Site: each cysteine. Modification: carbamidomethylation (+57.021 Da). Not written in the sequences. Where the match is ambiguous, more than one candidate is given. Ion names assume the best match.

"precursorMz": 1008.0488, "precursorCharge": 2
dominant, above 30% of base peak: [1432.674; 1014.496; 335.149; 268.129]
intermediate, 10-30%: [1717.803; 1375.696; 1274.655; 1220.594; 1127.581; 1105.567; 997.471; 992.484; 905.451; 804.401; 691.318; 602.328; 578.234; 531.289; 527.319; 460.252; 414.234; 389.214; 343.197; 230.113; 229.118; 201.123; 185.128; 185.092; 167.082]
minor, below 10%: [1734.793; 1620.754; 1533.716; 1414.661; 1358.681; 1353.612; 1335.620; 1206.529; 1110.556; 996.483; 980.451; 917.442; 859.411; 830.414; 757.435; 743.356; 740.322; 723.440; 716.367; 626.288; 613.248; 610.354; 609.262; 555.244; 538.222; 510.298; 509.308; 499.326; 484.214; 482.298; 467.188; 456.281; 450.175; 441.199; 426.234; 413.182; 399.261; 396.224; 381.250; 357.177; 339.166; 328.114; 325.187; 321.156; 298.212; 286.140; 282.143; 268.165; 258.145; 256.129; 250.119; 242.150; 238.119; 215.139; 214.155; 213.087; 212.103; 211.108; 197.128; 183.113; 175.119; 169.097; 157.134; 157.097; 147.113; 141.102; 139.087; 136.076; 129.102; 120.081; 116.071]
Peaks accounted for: 147.113 y1 +K, 389.214 y3 +NQ, 460.252 y4 +A, 531.289 y5 +A, 602.328 y6 +A, 716.367 y7 +N, 830.414 y8 +N, 917.442 y9 +S, 1014.496 y10 +P, 1127.581 y11 +L, 1274.655 y12 +F, 1375.696 y13 +T, 185.128 b2 +IA, 298.212 b3 +L, 399.261 b4 +T, 527.319 b5 +Q, 129.102 y1-18, 258.145 y2-17, 996.483 y10-18, 997.471 y10-17, 1110.556 y11-17, 1358.681 y13-17, 381.250 b4-18, 509.308 b5-18, 723.440 b7-18, 157.134 a2, 499.326 a5, 325.187 int LTQ-18, 343.197 int LTQ, 414.234 int ALTQ, 456.281 int LTQL, 484.214 int PSNNA, 120.081 immonium F
Proposed peptide: IALTQLTFLPSNNAAANQK (confidence 99%)
Molecular formula: C89H147N25O28 | Calculated mass: 2014.0847 Da | Explained intensity: 37% | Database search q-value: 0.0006 | Protein: 26S proteasome non-ATPase regulatory subunit 8 (LOC118267800, A0A2H1WAV7) | Order taken from the database: I1-A2, N17-Q18

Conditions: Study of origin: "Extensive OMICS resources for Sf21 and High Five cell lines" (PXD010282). Species listed for the study: Spodoptera frugiperda and Trichoplusia ni. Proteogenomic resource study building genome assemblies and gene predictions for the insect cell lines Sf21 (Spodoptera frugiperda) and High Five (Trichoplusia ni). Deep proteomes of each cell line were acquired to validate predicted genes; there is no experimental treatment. Sample details: strain: Sf21; material: cells; extract: tryptic peptides, high pH reversed-phase prefractionated; method: MaxQuant Andromeda peak list, HCD FTMS. The proteins underwent trypsin digestion. Multiply charged fragments may be listed at their singly charged m/z, since the data were charge-deconvoluted.